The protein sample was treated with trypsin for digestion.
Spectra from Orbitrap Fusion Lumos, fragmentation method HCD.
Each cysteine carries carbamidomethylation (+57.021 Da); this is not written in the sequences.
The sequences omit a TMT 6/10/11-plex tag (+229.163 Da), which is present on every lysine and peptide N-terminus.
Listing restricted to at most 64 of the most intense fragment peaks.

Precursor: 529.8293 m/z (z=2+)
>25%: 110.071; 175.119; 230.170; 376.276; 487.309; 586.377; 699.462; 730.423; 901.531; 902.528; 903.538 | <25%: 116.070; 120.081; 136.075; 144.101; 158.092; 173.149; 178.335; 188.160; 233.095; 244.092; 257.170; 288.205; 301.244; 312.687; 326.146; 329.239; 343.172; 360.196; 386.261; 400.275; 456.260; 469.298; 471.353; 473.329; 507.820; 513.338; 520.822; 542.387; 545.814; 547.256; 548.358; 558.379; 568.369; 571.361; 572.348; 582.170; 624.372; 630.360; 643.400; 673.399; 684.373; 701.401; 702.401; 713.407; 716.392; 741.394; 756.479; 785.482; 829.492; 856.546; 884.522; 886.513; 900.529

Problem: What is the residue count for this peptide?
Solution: Number of residues: 8.

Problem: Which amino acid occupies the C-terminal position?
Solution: Arginine (R)

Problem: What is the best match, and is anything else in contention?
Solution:
1) VGTVLGQR (very high, 99%)

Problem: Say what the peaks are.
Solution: [(230.17, "cleaved tag"), (586.38, "b4"), (175.12, "y1"), (730.42, "y7"), (699.46, "b5"), (487.31, "b3"), (301.24, "a1"), (756.48, "b6"), (329.24, "b1"), (386.26, "b2"), (158.09, "y1-NH3"), (520.82, "precursor-H2O++"), (343.17, "y3-NH3"), (558.38, "a4"), (456.26, "y4-NH3"), (673.40, "y6"), (568.37, "b4-H2O"), (360.20, "y3"), (572.35, "y5"), (469.30, "b3-H2O")]

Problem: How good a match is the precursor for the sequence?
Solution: The error is -0.6 ppm, given a calculated m/z of 529.8296.

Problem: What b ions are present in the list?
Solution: b1, b2, b3, b4, b5 and b6.

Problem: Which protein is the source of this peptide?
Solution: Mitochondrial mRNA pseudouridine synthase RPUSD3 (RPUSD3, Q6P087), residues 268 to 275.